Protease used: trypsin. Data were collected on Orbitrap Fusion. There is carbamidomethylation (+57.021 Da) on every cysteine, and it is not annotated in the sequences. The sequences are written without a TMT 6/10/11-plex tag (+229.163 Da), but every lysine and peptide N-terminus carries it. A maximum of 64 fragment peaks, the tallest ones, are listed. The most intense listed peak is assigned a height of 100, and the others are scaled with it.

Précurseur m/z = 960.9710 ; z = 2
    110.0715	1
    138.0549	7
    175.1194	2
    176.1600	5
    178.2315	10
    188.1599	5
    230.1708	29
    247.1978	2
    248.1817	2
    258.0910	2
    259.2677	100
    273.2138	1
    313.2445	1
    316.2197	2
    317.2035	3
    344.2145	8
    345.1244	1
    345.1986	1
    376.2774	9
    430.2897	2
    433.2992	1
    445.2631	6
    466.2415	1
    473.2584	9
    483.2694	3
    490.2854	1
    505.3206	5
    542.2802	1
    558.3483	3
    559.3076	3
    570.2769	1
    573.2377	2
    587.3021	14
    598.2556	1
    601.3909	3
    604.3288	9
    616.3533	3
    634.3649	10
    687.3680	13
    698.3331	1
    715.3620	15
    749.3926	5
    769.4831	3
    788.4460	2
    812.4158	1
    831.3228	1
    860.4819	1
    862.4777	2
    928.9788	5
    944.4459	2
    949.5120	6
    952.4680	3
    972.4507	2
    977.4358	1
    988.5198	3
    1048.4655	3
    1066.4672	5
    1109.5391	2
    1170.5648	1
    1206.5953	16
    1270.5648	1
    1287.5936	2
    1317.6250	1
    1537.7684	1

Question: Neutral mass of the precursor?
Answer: A neutral mass of 1919.927 Da follows from (m/z − 1.00728) × 2.

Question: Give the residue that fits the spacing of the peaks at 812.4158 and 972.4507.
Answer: Gap 160.0349: cysteine (C) with carbamidomethylation, residue mass 160.0306.

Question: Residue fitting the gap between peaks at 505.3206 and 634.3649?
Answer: The interval measures 129.0443 and matches glutamate (E), residue mass 129.0426.

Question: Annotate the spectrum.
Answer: y1 = 376.28 | y2 = 505.32 | y3 = 634.36 | y4 = 749.39 | y5 = 862.48 | y6 = 949.51 | y7 = 1109.54 | y8 = 1206.60 | b1 = 344.21 | b2 = 473.26 | b3 = 587.30 | b4 = 715.36 | b5 = 812.42 | b6 = 972.45 | b9 = 1287.59 | y3-H2O = 616.35 | y9-NH3 = 1317.63 | b3-NH3 = 570.28 | b4-NH3 = 698.33 | b9-NH3 = 1270.56 | a1 = 316.22 | a2 = 445.26 | a3 = 559.31 | a4 = 687.37 | a6 = 944.45 | prec-NH3^2+ = 952.47 | internal PCS = 345.12 | internal PCSLD = 573.24 | cleaved tag = 230.17

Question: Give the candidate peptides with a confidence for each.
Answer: NENQPCSLDEEK, 99%

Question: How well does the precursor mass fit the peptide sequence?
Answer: m/z calculated: 960.9723. Resulting error: -1.4 ppm.

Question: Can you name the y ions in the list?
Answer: y1, y2, y3, y4, y5, y6, y7 and y8.